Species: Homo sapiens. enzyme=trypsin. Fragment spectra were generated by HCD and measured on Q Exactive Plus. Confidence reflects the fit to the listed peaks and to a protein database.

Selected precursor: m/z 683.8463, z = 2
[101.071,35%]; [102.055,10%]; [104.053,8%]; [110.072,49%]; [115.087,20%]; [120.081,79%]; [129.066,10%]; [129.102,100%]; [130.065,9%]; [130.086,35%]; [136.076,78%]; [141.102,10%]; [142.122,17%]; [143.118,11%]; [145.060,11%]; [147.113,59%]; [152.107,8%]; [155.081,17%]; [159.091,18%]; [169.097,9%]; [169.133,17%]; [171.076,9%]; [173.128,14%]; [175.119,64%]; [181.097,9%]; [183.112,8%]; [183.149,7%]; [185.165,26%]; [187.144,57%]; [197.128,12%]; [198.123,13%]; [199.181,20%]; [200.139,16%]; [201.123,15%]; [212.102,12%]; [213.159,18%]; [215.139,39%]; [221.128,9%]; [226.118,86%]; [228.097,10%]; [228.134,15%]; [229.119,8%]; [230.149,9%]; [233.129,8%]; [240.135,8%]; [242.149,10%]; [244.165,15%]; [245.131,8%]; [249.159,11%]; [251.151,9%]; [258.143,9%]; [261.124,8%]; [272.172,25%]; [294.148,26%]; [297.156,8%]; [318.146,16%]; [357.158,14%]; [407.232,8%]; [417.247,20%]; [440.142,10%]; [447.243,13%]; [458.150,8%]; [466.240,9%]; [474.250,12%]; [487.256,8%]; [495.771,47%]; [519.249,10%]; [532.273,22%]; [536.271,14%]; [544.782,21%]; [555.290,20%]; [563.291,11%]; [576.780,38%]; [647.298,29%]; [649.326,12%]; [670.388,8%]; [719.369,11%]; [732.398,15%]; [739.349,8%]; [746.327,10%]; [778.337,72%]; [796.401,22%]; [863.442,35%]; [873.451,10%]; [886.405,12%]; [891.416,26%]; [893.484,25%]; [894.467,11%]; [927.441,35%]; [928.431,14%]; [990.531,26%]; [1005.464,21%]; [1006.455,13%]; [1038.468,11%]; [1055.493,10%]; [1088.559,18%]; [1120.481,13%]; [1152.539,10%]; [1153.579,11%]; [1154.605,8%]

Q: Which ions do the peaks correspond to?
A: 101.071 is Imm-Q, 104.053 is Imm-M, 120.081 is Imm-F, 129.102 is y_1-18, 130.086 is y_1-17, 147.113 is y_1, 187.144 is a_2, 197.128 is b_2-18, 215.139 is b_2, 230.149 is y_2-64, 294.148 is y_2, 357.158 is internal PQM, 407.232 is y_3, 544.782 is y_9-64^2+, 576.780 is y_9^2+, 649.326 is y_5, 732.398 is y_6-64, 746.327 is internal PQMFNQ, 796.401 is y_6, 863.442 is y_7-64, 927.441 is y_7, 1038.468 is y_8-17, 1055.493 is y_8, 1088.559 is y_9-64

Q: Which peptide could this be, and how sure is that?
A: LTPQMFNQLM(ox)K (near certain)

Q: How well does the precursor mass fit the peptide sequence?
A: The error is -0.3 ppm relative to the theoretical m/z of 683.8465.

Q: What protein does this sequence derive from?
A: Eukaryotic translation initiation factor 4 gamma 3 (EIF4G3, O43432), residues 765 to 775.

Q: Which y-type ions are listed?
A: y1, y2, y3, y5, y6, y7, y8 and y9.